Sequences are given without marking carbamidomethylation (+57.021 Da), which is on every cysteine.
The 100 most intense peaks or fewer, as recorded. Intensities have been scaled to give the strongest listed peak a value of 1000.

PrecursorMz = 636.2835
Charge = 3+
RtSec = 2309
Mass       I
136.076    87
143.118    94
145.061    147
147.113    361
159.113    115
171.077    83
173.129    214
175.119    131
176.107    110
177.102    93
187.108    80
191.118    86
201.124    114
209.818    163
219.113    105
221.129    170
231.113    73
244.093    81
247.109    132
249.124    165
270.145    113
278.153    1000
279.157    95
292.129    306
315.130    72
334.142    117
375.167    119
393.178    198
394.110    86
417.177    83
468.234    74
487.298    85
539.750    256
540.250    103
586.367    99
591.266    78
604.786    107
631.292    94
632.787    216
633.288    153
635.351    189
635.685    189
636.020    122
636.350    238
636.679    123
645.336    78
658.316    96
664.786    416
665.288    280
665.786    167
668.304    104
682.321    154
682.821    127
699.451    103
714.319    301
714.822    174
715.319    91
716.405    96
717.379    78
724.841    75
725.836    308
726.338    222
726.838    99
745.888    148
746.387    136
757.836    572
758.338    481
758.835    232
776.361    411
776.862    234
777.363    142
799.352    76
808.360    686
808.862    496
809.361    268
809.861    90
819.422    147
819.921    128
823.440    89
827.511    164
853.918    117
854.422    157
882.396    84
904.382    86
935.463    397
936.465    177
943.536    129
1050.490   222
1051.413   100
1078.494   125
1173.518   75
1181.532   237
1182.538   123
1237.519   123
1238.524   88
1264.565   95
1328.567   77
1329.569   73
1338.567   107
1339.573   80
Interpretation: SGFTSVM[+15.9949]MDGSLREDMK
Confidence in the match: 0.98
Also possible: nothing close
Mods: oxidation on M7
Formula: C77H127N21O29S3
Backbone bonds with an ion: 11 of 16
Observed mass: 1905.829 Da
Order taken from the database: S1-G2, G10-E14
Interpreted peaks:
mz,ion
278.153,y2
808.360,y14^2+
757.836,b14^2+
808.862,y14^2+ isotope
758.338,b14^2+ isotope
664.786,y11^2+
776.361,y14-CH4SO^2+
935.463,y8
147.113,y1
292.129,b3
714.319,y12^2+
665.288,y11^2+ isotope
809.361,y14^2+ 2nd isotope
1181.532,y10
776.862,y14-CH4SO^2+ isotope
758.835,b14^2+ 2nd isotope
1050.490,y9
632.787,y11-CH4SO^2+
173.129,int SL-CO
393.178,b4
936.465,y8 isotope
714.822,y12^2+ isotope
221.129,int FT-CO
665.786,y11^2+ 2nd isotope
249.124,int FT
682.321,y12-CH4SO^2+
633.288,y11-CH4SO^2+ isotope
145.061,b2
777.363,y14-CH4SO^2+ 2nd isotope
682.821,y12-CH4SO^2+ isotope
1182.538,y10 isotope
375.167,b4-H2O
334.142,int SVM[+15.9949]
159.113,int SV-CO
201.124,int SL
1264.565,y11-CH4SO
279.157,y2 isotope
715.319,y12^2+ 2nd isotope
809.861,y14^2+ 3rd isotope
394.110,int M[+15.9949]MD
187.108,int SV
591.266,y10^2+
1328.567,y11
799.352,y14-H2O^2+
468.234,y8^2+
1329.569,y11 isotope
231.113,int FT-H2O

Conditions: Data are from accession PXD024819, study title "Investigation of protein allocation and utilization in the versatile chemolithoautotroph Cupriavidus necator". Species of origin: Cupriavidus necator H16. Enzyme: trypsin. Run on Q Exactive HF, fragmented with HCD.